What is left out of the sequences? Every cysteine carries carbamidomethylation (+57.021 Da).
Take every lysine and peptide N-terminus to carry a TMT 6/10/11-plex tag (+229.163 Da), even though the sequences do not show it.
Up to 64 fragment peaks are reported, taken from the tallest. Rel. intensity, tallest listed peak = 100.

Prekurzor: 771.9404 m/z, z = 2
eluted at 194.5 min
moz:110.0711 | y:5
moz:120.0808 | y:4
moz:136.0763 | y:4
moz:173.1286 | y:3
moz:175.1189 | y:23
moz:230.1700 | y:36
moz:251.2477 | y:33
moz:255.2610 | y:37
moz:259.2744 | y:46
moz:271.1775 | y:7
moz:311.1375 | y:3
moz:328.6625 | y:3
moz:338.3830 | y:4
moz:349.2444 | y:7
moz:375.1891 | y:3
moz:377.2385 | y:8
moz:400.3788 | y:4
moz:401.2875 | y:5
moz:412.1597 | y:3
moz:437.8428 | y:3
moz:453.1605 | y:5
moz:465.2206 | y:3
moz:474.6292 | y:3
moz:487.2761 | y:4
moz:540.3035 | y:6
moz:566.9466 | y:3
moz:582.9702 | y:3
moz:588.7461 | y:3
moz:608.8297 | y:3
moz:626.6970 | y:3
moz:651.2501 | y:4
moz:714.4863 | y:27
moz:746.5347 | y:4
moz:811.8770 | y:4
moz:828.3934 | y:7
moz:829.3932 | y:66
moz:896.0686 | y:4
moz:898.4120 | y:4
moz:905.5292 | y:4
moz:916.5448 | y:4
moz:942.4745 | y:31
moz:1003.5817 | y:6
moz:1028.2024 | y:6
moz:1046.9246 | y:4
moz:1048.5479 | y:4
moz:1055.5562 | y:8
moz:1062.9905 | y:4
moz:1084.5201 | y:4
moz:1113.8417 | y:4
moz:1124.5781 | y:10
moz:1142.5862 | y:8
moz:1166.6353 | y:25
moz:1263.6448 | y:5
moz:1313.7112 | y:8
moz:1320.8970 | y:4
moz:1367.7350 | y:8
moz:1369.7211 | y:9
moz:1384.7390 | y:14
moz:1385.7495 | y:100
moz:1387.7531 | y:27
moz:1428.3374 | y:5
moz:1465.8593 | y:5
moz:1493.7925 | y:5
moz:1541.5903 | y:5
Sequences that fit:
1. FYSSDIISLLR 99%
Modifications: only the fixed ones
Chemical formula: C69[13C]4H116N15[15N]O20
Precursor error: +0.4 ppm
Share of listed intensity explained: 41%
Bond coverage: 8 of 10
Species: Mytilus galloprovincialis
Peak labels: 120.08: immonium F | 136.08: immonium Y | 175.12: y1 | 230.17: tag ion | 271.18: y2-NH3 | 349.24: a1 | 377.24: b1 | 401.29: y3 | 453.16: int. YSSD | 540.30: b2 | 714.49: y6 | 829.39: b5 | 916.54: y8 | 942.47: b6 | 1003.58: y9 | 1055.56: b7 | 1124.58: b8-H2O | 1142.59: b8 | 1166.64: y10

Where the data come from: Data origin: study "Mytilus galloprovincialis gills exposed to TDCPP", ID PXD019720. The sample comes from Mytilus galloprovincialis. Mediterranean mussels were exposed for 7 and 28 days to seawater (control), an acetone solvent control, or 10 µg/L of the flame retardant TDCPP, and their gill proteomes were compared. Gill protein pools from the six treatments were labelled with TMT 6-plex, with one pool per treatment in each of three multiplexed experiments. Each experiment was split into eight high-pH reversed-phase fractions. Recorded for this sample: run type: fraction series; material: gills; mixed conditions: control, solvent control (acetone) and TDCPP 10 µg/L at 7 and 28 days; extract: high pH reversed-phase peptide fraction; fraction: fraction 7. Digestion enzyme: trypsin. Which instrument? LTQ Orbitrap Elite.